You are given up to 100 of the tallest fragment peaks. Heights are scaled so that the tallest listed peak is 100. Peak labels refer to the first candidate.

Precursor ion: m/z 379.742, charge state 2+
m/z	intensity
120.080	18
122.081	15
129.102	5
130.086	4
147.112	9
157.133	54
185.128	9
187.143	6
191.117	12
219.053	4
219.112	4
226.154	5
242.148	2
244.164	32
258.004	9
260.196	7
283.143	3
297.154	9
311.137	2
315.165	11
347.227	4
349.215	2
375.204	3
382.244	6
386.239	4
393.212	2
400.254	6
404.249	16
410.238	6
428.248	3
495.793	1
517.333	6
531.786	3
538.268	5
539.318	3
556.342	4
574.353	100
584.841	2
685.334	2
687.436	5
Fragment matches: 147.112 y_1, 260.196 y_2, 347.227 y_3, 404.249 y_4, 517.333 y_5, 574.353 y_6, 687.436 y_7, 185.128 b_2, 242.148 b_3, 129.102 y_1-H2O, 130.086 y_1-NH3, 386.239 y_4-H2O, 556.342 y_6-H2O, 157.133 a_2, 315.165 int(GIGS)
Likeliest peptide: AIGIGSIK, probability 99%
Modifications: none | Chemical formula: C34H63N9O10 | Cleavages seen: 7 of 7 | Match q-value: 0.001 | Protein match: arginine--tRNA ligase (SS50377_18688, V6LC91) | Position in protein: 433-440 | Order taken from the database: none

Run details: Organism(s): Spironucleus salmonicida. Recorded for this sample: extract: native anti-HA co-immunoprecipitation eluate. The digesting enzyme was trypsin. Measured on Orbitrap Fusion Lumos.